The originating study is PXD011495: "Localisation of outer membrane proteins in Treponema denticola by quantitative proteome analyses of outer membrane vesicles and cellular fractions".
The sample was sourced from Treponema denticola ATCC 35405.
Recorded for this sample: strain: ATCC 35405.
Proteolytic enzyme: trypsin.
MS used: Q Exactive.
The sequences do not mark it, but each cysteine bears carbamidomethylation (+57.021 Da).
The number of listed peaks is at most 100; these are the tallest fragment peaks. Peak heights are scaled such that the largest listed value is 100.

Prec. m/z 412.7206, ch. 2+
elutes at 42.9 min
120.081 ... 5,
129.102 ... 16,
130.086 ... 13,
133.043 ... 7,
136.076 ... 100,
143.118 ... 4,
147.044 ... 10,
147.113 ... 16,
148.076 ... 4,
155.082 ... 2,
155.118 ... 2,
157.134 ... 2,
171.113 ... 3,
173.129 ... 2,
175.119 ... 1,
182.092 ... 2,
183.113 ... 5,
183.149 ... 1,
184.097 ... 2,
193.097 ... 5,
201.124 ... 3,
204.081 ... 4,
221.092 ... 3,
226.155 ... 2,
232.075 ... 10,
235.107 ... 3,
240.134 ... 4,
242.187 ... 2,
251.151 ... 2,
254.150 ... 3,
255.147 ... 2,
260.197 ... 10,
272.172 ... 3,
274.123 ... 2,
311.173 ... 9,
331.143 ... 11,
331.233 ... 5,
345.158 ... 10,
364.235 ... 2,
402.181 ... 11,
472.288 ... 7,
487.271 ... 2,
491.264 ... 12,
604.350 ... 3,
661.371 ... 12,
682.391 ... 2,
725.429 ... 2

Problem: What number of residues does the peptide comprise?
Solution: It has 7 residues.

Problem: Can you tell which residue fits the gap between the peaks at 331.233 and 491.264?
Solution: For a gap of 160.031, the match is cysteine (C) with carbamidomethylation, with residue mass 160.031.

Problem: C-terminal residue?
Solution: Lysine, symbol K.

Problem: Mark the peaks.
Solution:
147.113,y1
260.197,y2
331.233,y3
491.264,y4
604.350,y5
661.371,y6
221.092,b2
129.102,y1-18
130.086,y1-17
242.187,y2-18
193.097,a2
143.118,internal GI-28
171.113,internal GI
204.081,internal CA-28
232.075,internal CA
274.123,internal IC
331.143,internal GIC
345.158,internal ICA
402.181,internal GICA
133.043,imm C(cam)
136.076,imm Y

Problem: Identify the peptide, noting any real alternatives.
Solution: {"YGICALK": "very high"}

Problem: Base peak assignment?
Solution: What appears at m/z 136.076 is imm Y, namely the immonium ion of tyrosine.

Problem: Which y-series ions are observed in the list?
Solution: y1, y2, y3, y4, y5 and y6.

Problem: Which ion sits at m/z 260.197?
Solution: The identity of the m/z 260.197 peak is y2: the last 2 residues (LK), charge 1+.